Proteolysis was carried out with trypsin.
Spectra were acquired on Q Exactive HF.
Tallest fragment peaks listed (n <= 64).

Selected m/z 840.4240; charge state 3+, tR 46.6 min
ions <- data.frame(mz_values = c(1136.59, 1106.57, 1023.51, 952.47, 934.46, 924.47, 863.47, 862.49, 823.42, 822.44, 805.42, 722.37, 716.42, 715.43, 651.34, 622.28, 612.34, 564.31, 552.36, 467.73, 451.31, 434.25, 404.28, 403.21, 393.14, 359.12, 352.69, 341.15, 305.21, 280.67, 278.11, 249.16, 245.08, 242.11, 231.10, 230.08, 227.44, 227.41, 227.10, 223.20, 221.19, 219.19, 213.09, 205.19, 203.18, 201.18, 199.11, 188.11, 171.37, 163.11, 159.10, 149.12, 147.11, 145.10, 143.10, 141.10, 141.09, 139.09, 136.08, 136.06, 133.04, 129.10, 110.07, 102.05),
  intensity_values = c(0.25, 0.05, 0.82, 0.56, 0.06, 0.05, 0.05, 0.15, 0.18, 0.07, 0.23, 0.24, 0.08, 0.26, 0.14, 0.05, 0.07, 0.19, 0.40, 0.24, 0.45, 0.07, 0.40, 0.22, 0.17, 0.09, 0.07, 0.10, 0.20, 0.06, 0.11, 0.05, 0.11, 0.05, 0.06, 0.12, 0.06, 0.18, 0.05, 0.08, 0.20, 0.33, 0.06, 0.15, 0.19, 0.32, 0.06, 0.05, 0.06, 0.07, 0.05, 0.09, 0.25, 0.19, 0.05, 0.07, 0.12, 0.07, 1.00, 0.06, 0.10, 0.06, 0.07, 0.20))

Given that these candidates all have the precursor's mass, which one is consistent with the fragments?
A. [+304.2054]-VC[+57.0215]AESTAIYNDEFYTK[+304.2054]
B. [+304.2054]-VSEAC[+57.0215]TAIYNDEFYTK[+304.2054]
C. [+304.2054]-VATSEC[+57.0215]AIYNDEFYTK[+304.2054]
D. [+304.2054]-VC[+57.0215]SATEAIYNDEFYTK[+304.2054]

Answer: D

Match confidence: firm
Fragment ions:
102.05	imm(E)
133.04	imm(C(cam))
136.08	imm(Y)
213.09	int TE-18
230.08	int ND
231.10	int TE
245.08	int DE
278.11	int YN
359.12	int NDE
393.14	int YND
404.28	b1
451.31	y1
552.36	y2
564.31	b2
651.34	b3
715.43	y3
722.37	b4
805.42	b5-18
823.42	b5
862.49	y4
924.47	a6
934.46	b6-18
952.47	b6
1023.51	b7
1106.57	y6
1136.59	b8